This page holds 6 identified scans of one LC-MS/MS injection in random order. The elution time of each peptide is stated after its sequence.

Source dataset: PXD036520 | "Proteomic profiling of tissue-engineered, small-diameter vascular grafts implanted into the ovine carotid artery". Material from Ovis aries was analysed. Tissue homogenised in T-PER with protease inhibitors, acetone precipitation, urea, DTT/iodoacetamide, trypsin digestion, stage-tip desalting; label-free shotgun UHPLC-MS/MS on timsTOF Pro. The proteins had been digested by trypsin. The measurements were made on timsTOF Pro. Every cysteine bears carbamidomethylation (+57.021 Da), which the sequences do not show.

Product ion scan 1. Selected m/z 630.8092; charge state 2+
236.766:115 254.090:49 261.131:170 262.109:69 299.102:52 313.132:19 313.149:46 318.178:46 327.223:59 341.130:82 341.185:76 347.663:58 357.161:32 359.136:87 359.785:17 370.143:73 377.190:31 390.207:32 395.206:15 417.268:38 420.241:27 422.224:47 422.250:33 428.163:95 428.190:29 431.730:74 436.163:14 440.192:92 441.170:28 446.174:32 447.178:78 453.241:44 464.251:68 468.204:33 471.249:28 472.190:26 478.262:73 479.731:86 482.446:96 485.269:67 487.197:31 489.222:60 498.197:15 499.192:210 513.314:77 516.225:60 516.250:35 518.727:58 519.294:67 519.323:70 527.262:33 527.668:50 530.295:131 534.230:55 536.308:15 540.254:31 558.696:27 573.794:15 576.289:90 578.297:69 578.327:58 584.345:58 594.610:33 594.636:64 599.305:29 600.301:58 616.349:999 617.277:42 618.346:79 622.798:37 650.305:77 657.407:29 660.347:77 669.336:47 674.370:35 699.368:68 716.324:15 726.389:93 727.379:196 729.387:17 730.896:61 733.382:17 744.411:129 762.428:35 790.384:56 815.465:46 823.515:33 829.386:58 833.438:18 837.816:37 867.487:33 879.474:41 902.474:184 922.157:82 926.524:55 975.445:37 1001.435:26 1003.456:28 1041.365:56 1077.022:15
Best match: DGWSAQPVCIK
P(correct): 99%
Close rivals: none
Peaks accounted for: [(341.130, "b3-H2O"), (357.161, "int. PVC"), (359.136, "b3"), (428.163, "b4-H2O"), (446.174, "b4"), (499.192, "b5-H2O"), (519.294, "y4"), (616.349, "y5"), (727.379, "y6-NH3"), (744.411, "y6"), (902.474, "y8")]
Elution time: 25.5 minutes

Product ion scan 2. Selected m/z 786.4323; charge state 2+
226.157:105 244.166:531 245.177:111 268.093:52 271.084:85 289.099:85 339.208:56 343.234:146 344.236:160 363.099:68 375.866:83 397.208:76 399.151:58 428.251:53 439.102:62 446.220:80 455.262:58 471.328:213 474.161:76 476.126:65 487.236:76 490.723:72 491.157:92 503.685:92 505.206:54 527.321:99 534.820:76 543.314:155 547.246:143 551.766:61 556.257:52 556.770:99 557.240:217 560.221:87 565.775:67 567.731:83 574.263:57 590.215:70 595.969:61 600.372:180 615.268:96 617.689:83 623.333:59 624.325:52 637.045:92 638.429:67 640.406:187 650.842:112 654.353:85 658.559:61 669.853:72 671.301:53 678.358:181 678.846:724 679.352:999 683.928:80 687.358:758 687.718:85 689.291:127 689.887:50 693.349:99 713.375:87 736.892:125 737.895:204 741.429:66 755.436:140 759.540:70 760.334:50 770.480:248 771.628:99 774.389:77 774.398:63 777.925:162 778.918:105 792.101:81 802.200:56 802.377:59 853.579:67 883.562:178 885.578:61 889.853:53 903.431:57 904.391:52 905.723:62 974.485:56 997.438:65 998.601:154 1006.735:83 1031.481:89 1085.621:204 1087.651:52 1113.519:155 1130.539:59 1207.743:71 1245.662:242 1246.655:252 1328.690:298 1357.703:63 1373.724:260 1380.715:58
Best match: VVQCSDLGLEKVPK
P(correct): 99%
Close rivals: none
Peaks accounted for: [(226.157, "y2-H2O"), (244.166, "y2"), (289.099, "int. QC"), (343.234, "y3"), (363.099, "int. CSD"), (428.251, "int. GLEK"), (471.328, "y4"), (487.236, "b4"), (491.157, "int. QCSD"), (543.314, "y10(2+)"), (556.257, "b5-H2O"), (557.240, "b5-NH3"), (574.263, "b5"), (600.372, "y5"), (623.333, "y11(2+)"), (678.358, "y12-H2O(2+)"), (678.846, "y12-NH3(2+)"), (679.352, "y12-NH3(2+) 13C"), (687.358, "y12(2+)"), (689.291, "b6"), (713.375, "b13(2+)"), (736.892, "y13(2+)"), (770.480, "y7"), (777.925, "precursor-NH3(2+)"), (802.377, "b7"), (883.562, "y8"), (998.601, "y9"), (1085.621, "y10"), (1245.662, "y11"), (1246.655, "y11 13C"), (1328.690, "b12"), (1373.724, "y12")]
Elution time: 19.7 minutes

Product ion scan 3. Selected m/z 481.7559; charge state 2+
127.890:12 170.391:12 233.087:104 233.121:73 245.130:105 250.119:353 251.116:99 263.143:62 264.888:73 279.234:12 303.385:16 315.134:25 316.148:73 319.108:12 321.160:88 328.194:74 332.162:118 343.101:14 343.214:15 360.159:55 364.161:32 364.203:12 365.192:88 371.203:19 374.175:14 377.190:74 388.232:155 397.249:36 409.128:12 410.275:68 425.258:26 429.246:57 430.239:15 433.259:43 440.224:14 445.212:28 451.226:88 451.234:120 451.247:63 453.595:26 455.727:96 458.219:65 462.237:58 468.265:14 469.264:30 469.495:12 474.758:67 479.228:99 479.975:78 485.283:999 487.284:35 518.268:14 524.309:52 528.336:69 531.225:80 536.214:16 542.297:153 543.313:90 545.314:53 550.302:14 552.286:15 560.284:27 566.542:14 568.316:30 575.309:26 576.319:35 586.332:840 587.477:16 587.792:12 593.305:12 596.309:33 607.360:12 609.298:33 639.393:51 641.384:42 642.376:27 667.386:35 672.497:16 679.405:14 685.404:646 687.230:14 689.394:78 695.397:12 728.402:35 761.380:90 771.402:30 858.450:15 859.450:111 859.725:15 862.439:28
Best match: NYVTPVNR
P(correct): 98%
Close rivals: none
Peaks accounted for: [(250.119, "a2"), (360.159, "b3-NH3"), (371.203, "y3-NH3"), (388.232, "y3"), (468.265, "y4-NH3"), (485.283, "y4"), (568.316, "y5-H2O"), (586.332, "y5"), (667.386, "y6-H2O"), (685.404, "y6")]
Elution time: 10.5 minutes

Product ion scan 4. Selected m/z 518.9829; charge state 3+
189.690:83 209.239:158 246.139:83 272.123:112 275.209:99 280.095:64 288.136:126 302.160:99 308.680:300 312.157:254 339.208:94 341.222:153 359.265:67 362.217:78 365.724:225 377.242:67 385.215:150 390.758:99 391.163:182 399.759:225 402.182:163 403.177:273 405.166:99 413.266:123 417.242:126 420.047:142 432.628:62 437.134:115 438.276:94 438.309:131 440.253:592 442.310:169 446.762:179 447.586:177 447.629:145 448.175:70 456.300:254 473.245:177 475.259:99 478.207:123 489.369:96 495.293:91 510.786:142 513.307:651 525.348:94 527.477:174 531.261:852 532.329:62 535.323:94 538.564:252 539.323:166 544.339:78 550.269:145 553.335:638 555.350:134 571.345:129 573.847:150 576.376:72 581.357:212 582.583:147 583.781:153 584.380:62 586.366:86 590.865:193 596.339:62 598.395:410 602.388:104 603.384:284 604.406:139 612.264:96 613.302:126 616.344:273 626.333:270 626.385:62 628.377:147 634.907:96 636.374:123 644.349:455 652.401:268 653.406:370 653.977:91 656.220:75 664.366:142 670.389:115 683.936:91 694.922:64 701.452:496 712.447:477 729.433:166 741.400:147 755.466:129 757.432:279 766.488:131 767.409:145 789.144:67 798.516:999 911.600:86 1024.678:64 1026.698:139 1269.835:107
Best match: MGVDKIIPVDKLVK
P(correct): 99%
Close rivals: none
Peaks accounted for: [(272.123, "int. GVD"), (288.136, "b3"), (312.157, "int. PVD"), (359.265, "y3"), (390.758, "y7-H2O(2+)"), (399.759, "y7(2+)"), (440.253, "int. PVDK"), (456.300, "y8(2+)"), (513.307, "precursor-NH3(3+)"), (531.261, "b5"), (553.335, "int. PVDKL"), (584.380, "y5-H2O"), (602.388, "y5"), (626.333, "b6-H2O"), (644.349, "b6"), (652.401, "int. PVDKLV"), (683.936, "y12(2+)"), (701.452, "y6"), (712.447, "y13(2+)"), (729.433, "a7"), (757.432, "b7"), (798.516, "y7"), (911.600, "y8"), (1024.678, "y9")]
Elution time: 32.0 minutes

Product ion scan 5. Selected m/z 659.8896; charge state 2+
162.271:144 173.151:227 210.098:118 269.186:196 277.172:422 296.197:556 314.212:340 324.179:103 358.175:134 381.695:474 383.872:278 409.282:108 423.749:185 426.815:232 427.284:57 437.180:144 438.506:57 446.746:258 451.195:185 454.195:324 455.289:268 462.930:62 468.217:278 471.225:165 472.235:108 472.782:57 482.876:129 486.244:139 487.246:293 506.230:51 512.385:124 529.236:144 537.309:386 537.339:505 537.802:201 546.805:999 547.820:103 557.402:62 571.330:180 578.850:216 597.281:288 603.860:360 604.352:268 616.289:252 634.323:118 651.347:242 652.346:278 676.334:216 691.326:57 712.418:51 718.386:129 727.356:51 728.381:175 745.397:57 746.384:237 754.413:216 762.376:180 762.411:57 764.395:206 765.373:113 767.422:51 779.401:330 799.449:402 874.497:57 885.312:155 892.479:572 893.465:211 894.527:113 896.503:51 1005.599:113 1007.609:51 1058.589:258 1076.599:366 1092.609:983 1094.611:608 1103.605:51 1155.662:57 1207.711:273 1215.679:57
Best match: LLSLLQNDKFK
P(correct): 99%
Close rivals: none
Peaks accounted for: [(296.197, "b3-H2O"), (314.212, "b3"), (381.695, "y6-NH3(2+)"), (409.282, "b4-H2O"), (427.284, "b4"), (446.746, "y7(2+)"), (537.309, "y4"), (537.802, "y9-H2O(2+)"), (546.805, "y9(2+)"), (634.323, "y5-NH3"), (651.347, "y5"), (762.376, "y6-NH3"), (779.401, "y6"), (892.479, "y7"), (1092.609, "y9"), (1155.662, "b10-NH3")]
Elution time: 29.3 minutes

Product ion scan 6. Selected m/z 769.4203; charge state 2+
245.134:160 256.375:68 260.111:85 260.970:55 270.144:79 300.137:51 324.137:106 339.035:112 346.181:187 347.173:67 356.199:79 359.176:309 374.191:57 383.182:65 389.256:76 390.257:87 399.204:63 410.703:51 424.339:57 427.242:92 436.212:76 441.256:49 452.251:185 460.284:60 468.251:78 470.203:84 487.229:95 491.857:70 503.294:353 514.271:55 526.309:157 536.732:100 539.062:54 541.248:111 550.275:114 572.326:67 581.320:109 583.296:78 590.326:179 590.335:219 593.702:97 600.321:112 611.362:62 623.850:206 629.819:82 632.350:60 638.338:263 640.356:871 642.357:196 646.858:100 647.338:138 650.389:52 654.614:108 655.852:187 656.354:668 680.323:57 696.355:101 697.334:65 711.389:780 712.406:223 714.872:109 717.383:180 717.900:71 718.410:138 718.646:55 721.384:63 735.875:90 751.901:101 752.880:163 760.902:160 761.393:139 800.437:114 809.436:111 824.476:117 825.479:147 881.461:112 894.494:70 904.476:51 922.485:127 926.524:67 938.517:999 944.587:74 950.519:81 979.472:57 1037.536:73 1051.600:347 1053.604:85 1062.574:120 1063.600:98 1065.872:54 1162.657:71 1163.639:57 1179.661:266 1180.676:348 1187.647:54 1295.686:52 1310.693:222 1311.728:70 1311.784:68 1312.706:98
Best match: NLMQLNLAHNTLR
P(correct): 99%
Close rivals: none
Peaks accounted for: [(245.134, "int. LM"), (356.199, "y6(2+)"), (359.176, "b3"), (389.256, "y3"), (470.203, "b4-NH3"), (487.229, "b4"), (503.294, "y4"), (526.309, "y9(2+)"), (572.326, "a5"), (581.320, "y10-H2O(2+)"), (583.296, "b5-NH3"), (590.335, "y10(2+)"), (600.321, "b5"), (640.356, "y5"), (646.858, "y11-H2O(2+)"), (647.338, "y11-NH3(2+)"), (655.852, "y11(2+)"), (696.355, "b6-H2O"), (697.334, "b6-NH3"), (711.389, "y6"), (712.406, "y12(2+)"), (760.902, "precursor-NH3(2+)"), (809.436, "b7-H2O"), (824.476, "y7"), (881.461, "b8-NH3"), (938.517, "y8"), (1051.600, "y9"), (1179.661, "y10"), (1310.693, "y11")]
Elution time: 28.7 minutes